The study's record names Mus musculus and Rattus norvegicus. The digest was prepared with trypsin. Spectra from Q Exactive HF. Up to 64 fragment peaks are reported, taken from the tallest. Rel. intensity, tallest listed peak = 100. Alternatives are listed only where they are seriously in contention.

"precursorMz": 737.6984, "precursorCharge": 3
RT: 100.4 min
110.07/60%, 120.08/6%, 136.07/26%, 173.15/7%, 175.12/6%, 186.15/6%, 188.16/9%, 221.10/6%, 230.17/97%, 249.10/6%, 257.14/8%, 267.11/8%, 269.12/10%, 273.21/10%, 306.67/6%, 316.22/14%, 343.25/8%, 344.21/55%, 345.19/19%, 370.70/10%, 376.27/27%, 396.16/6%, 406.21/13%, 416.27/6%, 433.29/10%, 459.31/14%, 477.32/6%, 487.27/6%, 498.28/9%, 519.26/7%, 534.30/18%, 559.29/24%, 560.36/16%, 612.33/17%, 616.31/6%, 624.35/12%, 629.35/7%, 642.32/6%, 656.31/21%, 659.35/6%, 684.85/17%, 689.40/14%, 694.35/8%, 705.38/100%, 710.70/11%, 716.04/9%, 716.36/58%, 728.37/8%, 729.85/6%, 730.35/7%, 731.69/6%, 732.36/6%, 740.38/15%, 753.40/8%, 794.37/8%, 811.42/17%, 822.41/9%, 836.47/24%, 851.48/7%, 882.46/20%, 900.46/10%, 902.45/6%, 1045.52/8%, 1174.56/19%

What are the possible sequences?
(+229.16)-NPGNQAAYEHFETM(+15.99)K(+229.16) (98%)

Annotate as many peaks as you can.
110.07 H immonium
120.08 F immonium
136.07 Y immonium
230.17 whole tag
269.12 int. PGN
316.22 a1
344.21 b1
376.27 y1
459.31 y2-CH4SO
487.27 y6-CH4SO^2
498.28 b3
519.26 y6^2
560.36 y3-CH4SO
612.33 b4
624.35 y3
656.31 b10^2
689.40 y4-CH4SO
716.36 prec-CH4SO^3
729.85 b11^2
730.35 b11^2 13C
731.69 prec-H2O^3
740.38 b5
753.40 y4
794.37 b12^2
811.42 b6
836.47 y5-CH4SO
882.46 b7
900.46 y5
1045.52 b8
1174.56 b9

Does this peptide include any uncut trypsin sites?
No missed cleavages.

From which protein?
Vinculin (Vcl, Q64727, Mus musculus), residues 685 to 699; number of other genes with the same peptide: 1.

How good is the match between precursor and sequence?
The mass error is -4.4 ppm, as the calculated m/z is 737.7017.

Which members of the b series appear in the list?
b1, b3, b4, b5, b6, b7, b8, b9, b10, b11 and b12.